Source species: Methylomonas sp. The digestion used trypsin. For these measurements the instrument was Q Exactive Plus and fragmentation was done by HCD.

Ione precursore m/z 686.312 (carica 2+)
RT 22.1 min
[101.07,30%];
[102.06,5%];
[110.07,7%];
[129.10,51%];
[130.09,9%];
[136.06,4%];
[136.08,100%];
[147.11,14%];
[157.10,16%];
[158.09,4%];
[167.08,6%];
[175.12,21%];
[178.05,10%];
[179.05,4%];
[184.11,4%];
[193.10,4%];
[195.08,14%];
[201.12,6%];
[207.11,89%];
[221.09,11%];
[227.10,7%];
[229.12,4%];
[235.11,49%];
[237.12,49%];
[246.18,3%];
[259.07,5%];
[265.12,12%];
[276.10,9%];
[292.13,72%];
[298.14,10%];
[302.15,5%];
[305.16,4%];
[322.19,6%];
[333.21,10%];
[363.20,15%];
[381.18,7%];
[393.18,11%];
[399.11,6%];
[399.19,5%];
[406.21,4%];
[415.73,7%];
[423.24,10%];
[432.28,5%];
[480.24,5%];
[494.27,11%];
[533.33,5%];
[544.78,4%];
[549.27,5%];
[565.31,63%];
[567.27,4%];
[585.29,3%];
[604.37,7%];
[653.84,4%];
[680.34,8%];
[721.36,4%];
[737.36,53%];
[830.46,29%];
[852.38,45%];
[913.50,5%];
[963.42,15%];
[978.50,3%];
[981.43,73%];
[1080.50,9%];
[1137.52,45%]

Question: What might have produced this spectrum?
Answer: {"AYGVEDGDAATFR": "99%"}

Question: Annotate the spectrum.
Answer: 102.06: immonium E, 129.10: internal GV-CO, 136.08: immonium Y, 157.10: internal GV, 158.09: y1-NH3, 175.12: y1, 193.10: internal YG-CO, 201.12: internal VE-CO, 207.11: a2, 221.09: internal YG, 229.12: internal VE, 235.11: b2, 292.13: b3, 305.16: y2-NH3, 322.19: y2, 406.21: y3-NH3, 423.24: y3, 494.27: y4, 565.31: y5, 680.34: y6, 737.36: y7, 852.38: y8, 963.42: y9-H2O, 981.43: y9, 1080.50: y10, 1137.52: y11
Looks chimeric with: TYQM(ox)PEATVSVK (2+, m/z 685.34): 147.11: y1, 246.18: y2, 265.12: b2, 333.21: y3, 393.18: b3, 432.28: y4, 533.33: y5, 604.37: y6, 830.46: y8